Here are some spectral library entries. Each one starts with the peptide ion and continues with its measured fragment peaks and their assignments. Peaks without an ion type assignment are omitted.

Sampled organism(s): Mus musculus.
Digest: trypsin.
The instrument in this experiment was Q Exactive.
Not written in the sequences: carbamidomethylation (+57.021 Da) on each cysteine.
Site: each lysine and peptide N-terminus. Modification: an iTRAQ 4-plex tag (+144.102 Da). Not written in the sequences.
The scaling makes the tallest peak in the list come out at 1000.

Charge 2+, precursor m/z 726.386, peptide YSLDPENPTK
136.075;88 Y immonium
145.108;408 intact tag
199.108;41 int PT
227.102;79 int PE
280.177;105 a1
291.215;583 y1
308.172;249 b1
341.144;152 int PEN
374.252;75 y2-H2O
377.192;50 b2-H2O
392.263;206 y2
395.204;220 b2
471.305;68 y3-H2O
480.294;173 a3
489.315;1000 y3
490.276;59 b3-H2O
508.289;168 b3
539.246;33 int PENPT
585.353;35 y4-H2O
586.330;77 y4-NH3
603.357;269 y4
605.305;50 b4-H2O
623.316;826 b4
714.393;45 y5-H2O
715.372;44 y5-NH3
732.402;87 y5
811.442;75 y6-H2O
829.454;778 y6
849.412;40 b6
944.482;48 y7
Assignment confidence: 99%

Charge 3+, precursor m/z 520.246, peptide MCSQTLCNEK
133.043;238 C(cam) immonium
145.108;615 intact tag
276.149;119 b1
291.215;1000 y1
402.247;224 y2-H2O
420.258;311 y2
436.180;204 b2
505.202;143 b3-H2O
517.273;161 y3-NH3
523.212;212 b3
534.301;431 y3
623.278;97 a4
633.261;154 b4-H2O
651.271;408 b4
677.305;238 y4-NH3
694.331;685 y4
734.309;632 b5-H2O
752.320;266 b5
807.417;87 y5
Assignment confidence: 99%

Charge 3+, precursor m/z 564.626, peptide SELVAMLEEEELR
102.055;293 E immonium
104.053;290 M immonium
145.108;343 intact tag
158.092;122 y1-NH3
175.119;677 y1
288.203;306 y2
361.184;228 b2
417.245;126 y3
446.272;121 a3
474.268;586 b3
546.287;178 y4
573.337;630 b4
644.374;1000 b5
675.331;369 y5
775.414;146 b6
786.366;177 y6-H2O
917.456;257 y7
Assignment confidence: 99%